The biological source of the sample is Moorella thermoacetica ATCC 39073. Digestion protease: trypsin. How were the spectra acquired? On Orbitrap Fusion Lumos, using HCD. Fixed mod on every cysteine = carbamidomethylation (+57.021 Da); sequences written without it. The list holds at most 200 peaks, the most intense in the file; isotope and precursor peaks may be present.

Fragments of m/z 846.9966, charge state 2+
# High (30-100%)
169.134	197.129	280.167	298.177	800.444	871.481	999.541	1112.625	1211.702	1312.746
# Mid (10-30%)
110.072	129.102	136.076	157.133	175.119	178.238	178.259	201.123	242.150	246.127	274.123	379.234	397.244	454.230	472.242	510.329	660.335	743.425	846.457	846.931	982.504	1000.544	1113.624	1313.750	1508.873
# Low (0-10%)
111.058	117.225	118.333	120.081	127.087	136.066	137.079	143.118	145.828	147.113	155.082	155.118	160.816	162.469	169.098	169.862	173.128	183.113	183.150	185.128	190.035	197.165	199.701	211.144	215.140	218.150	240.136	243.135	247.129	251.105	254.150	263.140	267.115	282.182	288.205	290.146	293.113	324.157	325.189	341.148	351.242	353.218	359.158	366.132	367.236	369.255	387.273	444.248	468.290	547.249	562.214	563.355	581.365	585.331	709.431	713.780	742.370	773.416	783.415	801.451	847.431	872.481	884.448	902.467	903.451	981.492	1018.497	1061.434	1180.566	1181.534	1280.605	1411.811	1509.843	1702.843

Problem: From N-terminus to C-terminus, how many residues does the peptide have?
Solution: The peptide is 16 residues long.

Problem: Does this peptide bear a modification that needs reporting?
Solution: None to report.

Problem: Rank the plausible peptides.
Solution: AIPVTVIQAGPCVVIR
Confidence: firm, 99%

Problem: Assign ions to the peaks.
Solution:
m/z 999.54: y9
m/z 1112.63: y10
m/z 800.44: y7
m/z 871.48: y8
m/z 1312.75: y12
m/z 169.13: internal PV-CO
m/z 298.18: internal PVT
m/z 1211.70: y11
m/z 197.13: internal PV
m/z 280.17: internal PVT-H2O
m/z 397.24: internal PVTV
m/z 175.12: y1
m/z 743.43: y6
m/z 1508.87: y14
m/z 982.50: y9-NH3
m/z 1000.54: y9+i
m/z 157.13: a2
m/z 201.12: internal VT
m/z 242.15: internal IQ
m/z 1313.75: y12+i
m/z 1113.62: y10+i
m/z 510.33: internal PVTVI
m/z 801.45: y7+i
m/z 563.36: b6-H2O
m/z 581.37: b6
m/z 173.13: internal VT-CO
m/z 1411.81: y13
m/z 872.48: y8+i
m/z 282.18: b3
m/z 783.42: y7-NH3
m/z 185.13: b2
m/z 288.21: y2
m/z 183.15: internal IP-CO
m/z 183.11: internal VT-H2O
m/z 387.27: y3
m/z 211.14: internal IP
m/z 127.09: internal GP-CO
m/z 155.08: internal GP